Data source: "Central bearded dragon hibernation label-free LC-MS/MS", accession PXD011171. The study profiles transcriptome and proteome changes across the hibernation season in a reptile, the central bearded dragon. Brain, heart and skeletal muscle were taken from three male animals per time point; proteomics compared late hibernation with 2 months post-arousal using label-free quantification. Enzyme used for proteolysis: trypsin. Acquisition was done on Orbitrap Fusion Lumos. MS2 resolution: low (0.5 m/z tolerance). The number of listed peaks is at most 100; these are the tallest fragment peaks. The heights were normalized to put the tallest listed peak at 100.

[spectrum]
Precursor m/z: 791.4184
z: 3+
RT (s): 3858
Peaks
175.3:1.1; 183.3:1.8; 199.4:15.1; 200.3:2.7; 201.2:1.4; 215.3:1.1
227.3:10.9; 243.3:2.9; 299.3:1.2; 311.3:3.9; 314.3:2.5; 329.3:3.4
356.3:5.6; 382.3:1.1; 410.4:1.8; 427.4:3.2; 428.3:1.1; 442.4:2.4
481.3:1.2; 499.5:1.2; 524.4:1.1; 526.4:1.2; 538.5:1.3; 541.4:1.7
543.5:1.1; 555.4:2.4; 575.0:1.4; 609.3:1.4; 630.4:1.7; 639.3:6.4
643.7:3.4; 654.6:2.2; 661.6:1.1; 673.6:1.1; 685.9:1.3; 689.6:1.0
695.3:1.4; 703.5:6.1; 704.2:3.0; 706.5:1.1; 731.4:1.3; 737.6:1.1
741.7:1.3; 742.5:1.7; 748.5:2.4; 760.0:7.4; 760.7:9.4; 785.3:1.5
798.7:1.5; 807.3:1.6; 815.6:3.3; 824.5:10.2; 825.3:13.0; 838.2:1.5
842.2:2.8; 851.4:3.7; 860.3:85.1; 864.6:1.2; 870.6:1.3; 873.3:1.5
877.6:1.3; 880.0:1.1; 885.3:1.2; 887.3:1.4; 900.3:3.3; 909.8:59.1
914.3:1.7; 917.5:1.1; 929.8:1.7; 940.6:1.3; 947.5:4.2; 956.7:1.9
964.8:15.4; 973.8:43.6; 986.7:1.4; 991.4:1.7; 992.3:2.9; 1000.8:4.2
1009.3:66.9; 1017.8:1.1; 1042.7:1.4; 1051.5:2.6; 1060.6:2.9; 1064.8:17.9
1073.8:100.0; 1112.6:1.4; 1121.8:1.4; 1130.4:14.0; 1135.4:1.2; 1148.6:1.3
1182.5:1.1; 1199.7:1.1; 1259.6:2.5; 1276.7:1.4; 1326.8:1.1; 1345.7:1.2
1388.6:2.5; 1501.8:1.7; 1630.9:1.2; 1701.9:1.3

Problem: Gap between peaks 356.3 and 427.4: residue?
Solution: The residue mass of alanine (A) is 71.0, which matches the gap of 71.1.

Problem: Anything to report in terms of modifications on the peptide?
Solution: No modification to report.

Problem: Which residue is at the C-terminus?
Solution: Arginine, R.

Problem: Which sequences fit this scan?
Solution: LLEAQVAELEQALSETSTRQR (99%)

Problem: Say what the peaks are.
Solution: 703.5 y(12)^2, 760.0 y(13)^2, 824.5 y(14)^2, 860.3 y(15)^2, 909.8 y(16)^2, 973.8 y(17)^2, 1009.3 y(18)^2, 1073.8 y(19)^2, 1130.4 y(20)^2, 227.3 b(2), 356.3 b(3), 427.4 b(4), 555.4 b(5), 654.6 b(6), 442.4 y(3)-NH3, 947.5 y(8)-NH3, 1060.6 y(9)-NH3, 1259.6 y(11)-NH3, 815.6 y(14)-H2O^2, 1064.8 y(19)-H2O^2, 199.4 a(2), 964.8 y(17)-H2O^2 or y(8), 428.3 b(4) 13C

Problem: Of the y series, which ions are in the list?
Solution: y12, y13, y14, y15, y16, y17, y18, y19 and y20.